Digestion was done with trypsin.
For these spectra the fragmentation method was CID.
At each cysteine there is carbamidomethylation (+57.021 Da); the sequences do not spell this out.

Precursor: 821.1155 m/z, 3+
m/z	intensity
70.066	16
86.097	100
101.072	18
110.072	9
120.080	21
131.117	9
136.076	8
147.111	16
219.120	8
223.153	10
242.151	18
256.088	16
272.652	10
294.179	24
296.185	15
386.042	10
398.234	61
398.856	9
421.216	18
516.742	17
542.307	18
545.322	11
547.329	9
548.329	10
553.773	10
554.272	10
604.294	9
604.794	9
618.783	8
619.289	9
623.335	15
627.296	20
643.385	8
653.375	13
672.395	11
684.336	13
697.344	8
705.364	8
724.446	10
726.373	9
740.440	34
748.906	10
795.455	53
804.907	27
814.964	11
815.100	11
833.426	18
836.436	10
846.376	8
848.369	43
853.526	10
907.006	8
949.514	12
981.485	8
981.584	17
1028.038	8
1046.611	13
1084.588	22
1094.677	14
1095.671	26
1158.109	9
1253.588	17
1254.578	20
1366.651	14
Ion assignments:
147.111  y1 +K
294.179  y2 +F
643.385  y5 +VHL
740.440  y6 +P
853.526  y7 +L
981.584  y8 +Q
1094.677  y9 +L
542.307  b5
705.364  b6 +Y
833.426  b7 +Q
1253.588  b11
627.296  b11++
1366.651  b12 +L
553.773  b10-H2O++
554.272  b10-NH3++
618.783  b11-NH3++
815.100  precursor-NH3+++
70.066  immonium P
86.097  immonium L/I
101.072  immonium Q
110.072  immonium H
120.080  immonium F
136.076  immonium Y
619.289  b11-NH3++ iso1
1095.671  y9 iso1
Call: RGSLQYQFGSELLQLPVHLFK via the M+1 peak
Probability: 50%
Other contenders: RGSLQYQFGSELLQ[Deamidated]LPVHLFK (prob. 25%)
Either deamidation, or the instrument picked a heavier isotope.
Neutral mass: 2460.325 Da (M+1 peak)